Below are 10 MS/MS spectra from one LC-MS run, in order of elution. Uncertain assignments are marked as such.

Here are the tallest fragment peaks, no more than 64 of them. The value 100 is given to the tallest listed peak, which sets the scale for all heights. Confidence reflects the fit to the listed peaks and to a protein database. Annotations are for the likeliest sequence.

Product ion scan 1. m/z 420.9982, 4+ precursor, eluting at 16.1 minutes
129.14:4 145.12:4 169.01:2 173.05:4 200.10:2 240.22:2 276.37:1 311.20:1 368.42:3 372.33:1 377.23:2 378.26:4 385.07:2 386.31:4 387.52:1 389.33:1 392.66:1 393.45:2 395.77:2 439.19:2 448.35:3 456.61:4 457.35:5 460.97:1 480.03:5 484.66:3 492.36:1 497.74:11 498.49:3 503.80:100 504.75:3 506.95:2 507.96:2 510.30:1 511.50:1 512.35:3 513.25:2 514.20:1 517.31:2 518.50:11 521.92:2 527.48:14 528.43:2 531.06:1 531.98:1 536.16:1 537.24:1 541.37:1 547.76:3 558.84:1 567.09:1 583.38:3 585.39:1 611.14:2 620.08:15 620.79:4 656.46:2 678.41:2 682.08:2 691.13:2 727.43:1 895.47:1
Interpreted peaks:
mz,ion
386.31,y4
620.08,y13++
503.80,y16+++
173.05,b2
129.14,y1-H2O
497.74,y16-H2O+++
583.38,a7
527.48,y17+++ or y11-NH3++
Call: TAAAKPAGK[Carbamidomethyl]TAAAKPAAK [60%]; [Carbamidomethyl]-TAAAKPAGKTAAAKPAAK [20%]
Same sequence; the site is what is uncertain.
Neutral mass: 1679.964 Da

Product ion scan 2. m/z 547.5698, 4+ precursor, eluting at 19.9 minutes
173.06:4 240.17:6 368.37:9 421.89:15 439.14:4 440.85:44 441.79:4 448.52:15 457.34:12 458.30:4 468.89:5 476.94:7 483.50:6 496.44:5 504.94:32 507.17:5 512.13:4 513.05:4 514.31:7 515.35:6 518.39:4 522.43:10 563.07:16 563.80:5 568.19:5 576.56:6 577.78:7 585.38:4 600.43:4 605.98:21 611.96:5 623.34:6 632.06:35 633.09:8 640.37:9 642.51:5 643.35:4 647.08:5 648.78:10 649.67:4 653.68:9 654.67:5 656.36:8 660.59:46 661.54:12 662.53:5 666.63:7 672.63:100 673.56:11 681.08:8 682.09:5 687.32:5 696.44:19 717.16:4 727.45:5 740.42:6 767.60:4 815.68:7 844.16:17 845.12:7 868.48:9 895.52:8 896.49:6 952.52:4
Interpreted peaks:
mz,ion
457.34,y5
585.38,y6
656.36,y7
727.45,y8
895.52,y10
448.52,y10++
576.56,y12++
611.96,y13++
660.59,y14++
440.85,y14+++
844.16,y18++
563.07,y18+++
605.98,y19+++
648.78,y20+++
672.63,y21+++
696.44,y22+++
173.06,b2
740.42,b8
868.48,b9
647.08,b13++
681.08,b22+++
458.30,y5 13C
Call: TAAEKPAAKPAAK[Carbamidomethyl]PAAAKPAAAK [65%]
Neutral mass: 2186.250 Da

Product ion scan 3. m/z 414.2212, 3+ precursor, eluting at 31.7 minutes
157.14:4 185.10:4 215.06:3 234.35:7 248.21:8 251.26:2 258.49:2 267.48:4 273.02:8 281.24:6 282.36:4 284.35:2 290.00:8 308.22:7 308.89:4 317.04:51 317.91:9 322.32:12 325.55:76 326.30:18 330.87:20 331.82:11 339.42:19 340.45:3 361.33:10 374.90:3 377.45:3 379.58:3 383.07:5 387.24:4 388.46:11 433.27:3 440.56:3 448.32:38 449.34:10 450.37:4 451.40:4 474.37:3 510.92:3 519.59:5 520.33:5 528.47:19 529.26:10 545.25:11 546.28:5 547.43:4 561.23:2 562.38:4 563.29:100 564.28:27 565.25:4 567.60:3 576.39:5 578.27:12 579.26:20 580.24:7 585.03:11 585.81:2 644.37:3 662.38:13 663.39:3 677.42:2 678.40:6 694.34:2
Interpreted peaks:
mz,ion
248.21,y2
361.33,y3
448.32,y4
563.29,y5
662.38,y6
185.10,b2
322.32,b3
579.26,b5
678.40,b6
433.27,b4-NH3
330.87,b6-H2O++
388.46,b7-H2O++
157.14,a2
449.34,y4 13C
564.28,y5 13C
580.24,b5 13C
663.39,y6 13C
Call: ALHQQ[Deamidated]VDSLTK [55%]; ALHQ[Deamidated]QVDSLTK [40%]
Same sequence; the site is what is uncertain.
Protein: Polyhydroxyalkanoate granule-associated protein GA2 (PP_5007, Q88D21)
Residues: 116-126
Neutral mass: 1239.642 Da

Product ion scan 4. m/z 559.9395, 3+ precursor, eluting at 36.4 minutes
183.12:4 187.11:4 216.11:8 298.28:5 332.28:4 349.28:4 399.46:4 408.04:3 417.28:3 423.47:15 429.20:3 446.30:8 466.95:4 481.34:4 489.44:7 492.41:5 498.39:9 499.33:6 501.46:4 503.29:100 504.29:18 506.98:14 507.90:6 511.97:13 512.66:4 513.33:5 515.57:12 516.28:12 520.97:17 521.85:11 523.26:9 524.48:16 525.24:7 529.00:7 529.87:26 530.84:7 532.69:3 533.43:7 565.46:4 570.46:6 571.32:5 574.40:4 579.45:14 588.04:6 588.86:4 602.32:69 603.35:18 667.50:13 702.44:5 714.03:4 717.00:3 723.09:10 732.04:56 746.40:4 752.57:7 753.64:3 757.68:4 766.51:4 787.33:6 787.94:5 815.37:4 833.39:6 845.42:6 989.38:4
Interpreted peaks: no assignments
Call: unknown
Neutral mass: 1676.797 Da

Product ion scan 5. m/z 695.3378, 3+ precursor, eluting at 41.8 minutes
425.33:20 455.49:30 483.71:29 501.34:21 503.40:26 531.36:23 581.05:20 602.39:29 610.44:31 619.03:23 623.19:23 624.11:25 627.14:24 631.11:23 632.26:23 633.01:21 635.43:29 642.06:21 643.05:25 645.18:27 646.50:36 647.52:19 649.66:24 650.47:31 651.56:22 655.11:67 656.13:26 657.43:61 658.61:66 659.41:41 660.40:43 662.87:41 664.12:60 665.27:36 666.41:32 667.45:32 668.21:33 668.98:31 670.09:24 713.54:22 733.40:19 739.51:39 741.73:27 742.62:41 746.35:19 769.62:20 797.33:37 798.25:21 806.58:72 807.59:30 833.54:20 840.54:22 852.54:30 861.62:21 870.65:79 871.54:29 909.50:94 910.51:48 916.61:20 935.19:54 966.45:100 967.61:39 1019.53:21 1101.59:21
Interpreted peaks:
mz,ion
425.33,y3
610.44,y4
739.51,y5
852.54,y6
909.50,y7
455.49,y7++
966.45,y8
713.54,y12++
806.58,y14++
870.65,y15++
581.05,y15+++
935.19,y16++
657.43,y17+++
602.39,b5
746.35,b7
833.54,b8
1019.53,b9
501.34,b9-H2O++
910.51,y7 13C
967.61,y8 13C
Call: NTEKEGSSWVGGIEK[Carbamidomethyl]YSR [60%]; NTEKEGSSWVGGIE[Carbamidomethyl]KYSR [10%]
Same sequence; the site is what is uncertain.
Neutral mass: 2082.992 Da

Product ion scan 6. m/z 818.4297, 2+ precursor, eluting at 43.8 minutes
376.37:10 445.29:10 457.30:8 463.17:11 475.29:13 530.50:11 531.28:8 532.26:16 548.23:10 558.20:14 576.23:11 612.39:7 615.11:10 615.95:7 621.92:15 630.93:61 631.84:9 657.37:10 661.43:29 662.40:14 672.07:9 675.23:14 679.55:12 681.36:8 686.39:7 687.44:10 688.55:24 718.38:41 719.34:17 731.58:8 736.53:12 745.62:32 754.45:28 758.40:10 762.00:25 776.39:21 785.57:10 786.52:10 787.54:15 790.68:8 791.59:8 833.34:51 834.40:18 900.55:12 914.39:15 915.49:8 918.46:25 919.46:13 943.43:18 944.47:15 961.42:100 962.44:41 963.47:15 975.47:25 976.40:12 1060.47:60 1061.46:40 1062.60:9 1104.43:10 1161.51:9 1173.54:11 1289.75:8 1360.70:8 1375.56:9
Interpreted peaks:
mz,ion
475.29,y4
661.43,y5
718.38,y6
833.34,y7
961.42,y8
1060.47,y9
1173.54,y10
630.93,y11++
1375.56,y12
688.55,y12++
762.00,y13++
463.17,b4
576.23,b5
675.23,b6
918.46,b8
975.47,b9
1161.51,b10
1289.75,b11
1360.70,b12
745.62,b13++
943.43,y8-H2O
558.20,b5-H2O
657.37,b6-H2O
548.23,a5
662.40,y5 13C
719.34,y6 13C
834.40,y7 13C
919.46,b8 13C
962.44,y8 13C
976.40,b9 13C
1061.46,y9 13C
Call: LFDSLVKDGE[Carbamidomethyl]KAEK [55%]; LFDSLVKDGEK[Carbamidomethyl]AEK [15%]
Same sequence; the site is what is uncertain.
Neutral mass: 1634.845 Da

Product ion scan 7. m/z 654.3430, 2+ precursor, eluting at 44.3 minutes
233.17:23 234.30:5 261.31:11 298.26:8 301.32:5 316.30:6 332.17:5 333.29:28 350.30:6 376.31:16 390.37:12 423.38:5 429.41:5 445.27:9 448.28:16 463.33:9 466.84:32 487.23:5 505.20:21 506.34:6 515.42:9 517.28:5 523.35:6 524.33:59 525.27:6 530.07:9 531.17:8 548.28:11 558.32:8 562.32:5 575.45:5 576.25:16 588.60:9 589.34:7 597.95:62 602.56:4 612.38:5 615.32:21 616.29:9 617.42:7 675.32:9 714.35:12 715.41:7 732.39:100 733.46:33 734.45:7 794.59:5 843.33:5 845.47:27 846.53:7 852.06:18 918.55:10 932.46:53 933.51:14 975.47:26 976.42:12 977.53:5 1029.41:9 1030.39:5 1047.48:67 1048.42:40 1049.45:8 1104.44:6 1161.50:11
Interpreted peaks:
mz,ion
333.29,y2
390.37,y3
505.20,y4
732.39,y6
845.47,y7
423.38,y7++
932.46,y8
466.84,y8++
1047.48,y9
524.33,y9++
597.95,y10++
261.31,b2
376.31,b3
463.33,b4
576.25,b5
675.32,b6
918.55,b8
975.47,b9
1161.50,b10
487.23,y4-H2O
615.32,y5-H2O
714.35,y6-H2O
1029.41,y9-H2O
515.42,y9-H2O++
445.27,b4-H2O
558.32,b5-H2O
233.17,a2
548.28,a5
506.34,y4 13C
733.46,y6 13C
846.53,y7 13C
933.51,y8 13C
976.42,b9 13C
1048.42,y9 13C
Call: LFDSLVKDGE[Carbamidomethyl]K [50%]; LFDSLVKD[Carbamidomethyl]GEK [15%]; LFDSLVK[Carbamidomethyl]DGEK [10%]
Same sequence; the site is what is uncertain.
Neutral mass: 1306.671 Da

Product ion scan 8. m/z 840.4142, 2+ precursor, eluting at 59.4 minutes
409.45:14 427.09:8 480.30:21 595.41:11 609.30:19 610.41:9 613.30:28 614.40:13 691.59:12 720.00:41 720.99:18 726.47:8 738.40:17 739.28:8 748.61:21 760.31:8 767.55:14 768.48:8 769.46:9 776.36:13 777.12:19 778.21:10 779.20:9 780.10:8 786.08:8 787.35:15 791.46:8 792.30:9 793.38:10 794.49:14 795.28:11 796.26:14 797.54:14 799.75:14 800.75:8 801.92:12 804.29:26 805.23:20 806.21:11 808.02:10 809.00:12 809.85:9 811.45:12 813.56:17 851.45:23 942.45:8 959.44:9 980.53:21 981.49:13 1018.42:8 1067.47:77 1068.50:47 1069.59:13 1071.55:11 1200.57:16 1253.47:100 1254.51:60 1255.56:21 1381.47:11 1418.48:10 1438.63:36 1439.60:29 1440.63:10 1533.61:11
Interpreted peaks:
mz,ion
480.30,y4
609.30,y5
738.40,y6
851.45,y7
980.53,y8
1067.47,y9
1253.47,y10
691.59,y11++
1438.63,y12
720.00,y12++
776.36,y13++
427.09,b4
613.30,b5
942.45,b8
1071.55,b9
1200.57,b10
1533.61,b13
595.41,b5-H2O
811.45,b7-H2O
767.55,b13++ or y13-H2O++
610.41,y5 13C
614.40,b5 13C
739.28,y6 13C
981.49,y8 13C
1068.50,y9 13C
1254.51,y10 13C
1439.60,y12 13C
Call: [Carbamidomethyl]-ALGKWSELEEAFDK [70%]
Neutral mass: 1678.814 Da

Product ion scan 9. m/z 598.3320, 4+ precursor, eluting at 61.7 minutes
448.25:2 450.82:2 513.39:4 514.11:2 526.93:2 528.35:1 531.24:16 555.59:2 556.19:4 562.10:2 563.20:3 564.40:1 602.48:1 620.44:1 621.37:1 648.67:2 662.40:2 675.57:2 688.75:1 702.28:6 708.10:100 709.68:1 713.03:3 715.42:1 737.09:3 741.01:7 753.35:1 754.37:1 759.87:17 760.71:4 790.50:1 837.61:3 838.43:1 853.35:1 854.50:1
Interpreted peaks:
mz,ion
448.25,y4
563.20,y5
737.09,b13++
531.24,y14-H2O+++
Call: [Carbamidomethyl]-LGVPSRNEIKALHQQVDSLTK [25%]; LGVPSRNEIK[Carbamidomethyl]ALHQQVDSLTK [20%]; LGVPSRNE[Carbamidomethyl]IKALHQQVDSLTK [10%]; LGVPSRNEIKALH[Carbamidomethyl]QQVDSLTK [10%]
Same sequence; the site is what is uncertain.
Neutral mass: 2389.299 Da

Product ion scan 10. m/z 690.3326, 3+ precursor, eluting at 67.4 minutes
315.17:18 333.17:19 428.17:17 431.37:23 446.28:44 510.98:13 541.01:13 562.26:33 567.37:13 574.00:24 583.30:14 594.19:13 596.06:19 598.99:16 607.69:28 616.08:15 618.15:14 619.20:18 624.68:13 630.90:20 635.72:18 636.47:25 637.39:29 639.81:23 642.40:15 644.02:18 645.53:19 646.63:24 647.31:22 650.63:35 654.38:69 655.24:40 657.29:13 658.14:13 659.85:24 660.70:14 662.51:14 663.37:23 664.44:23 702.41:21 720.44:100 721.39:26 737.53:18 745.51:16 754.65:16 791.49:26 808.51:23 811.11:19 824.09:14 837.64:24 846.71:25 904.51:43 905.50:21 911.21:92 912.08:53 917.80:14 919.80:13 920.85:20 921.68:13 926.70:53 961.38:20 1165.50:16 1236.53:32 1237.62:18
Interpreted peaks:
mz,ion
431.37,y4
562.26,y5
663.37,y6
720.44,y7
1165.50,y11
583.30,y11++
639.81,y12++
846.71,y17++
791.49,b8
904.51,b9
1236.53,b12
619.20,b12++
754.65,b15++
926.70,b18++
702.41,y7-H2O
911.21,y18-H2O++
745.51,b15-H2O++
811.11,b16-H2O++
721.39,y7 13C
905.50,b9 13C
1237.62,b12 13C
Call: MVFN[Deamidated]GGALIGC[Carbamidomethyl]DLGTMNVAK [90%]
Formula: C88H145N23O28S3
Theoretical neutral mass: 2067.9792 Da
Mass error: -1.5 ppm
Protein: Electron transfer flavoprotein-ubiquinone oxidoreductase (PP_4203, Q88F95)
Residues: 326-345
Neutral mass: 2067.976 Da

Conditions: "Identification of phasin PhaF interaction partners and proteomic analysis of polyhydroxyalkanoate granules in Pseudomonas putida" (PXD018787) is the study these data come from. Sampled organism(s): Pseudomonas putida KT2440. Experimental condition: strain: KT2440; material: soluble cell lysate, Ni-Sepharose eluate; treatment: His6-PhaF bait pull-down; medium: M63 nitrogen-limited minimal medium with 15 mM sodium octanoate; time: 24 hours; extract: Ni-Sepharose affinity elution. Proteolytic enzyme: trypsin. Acquisition: CID on LTQ Orbitrap Velos. Fragment tolerance: 0.5 m/z.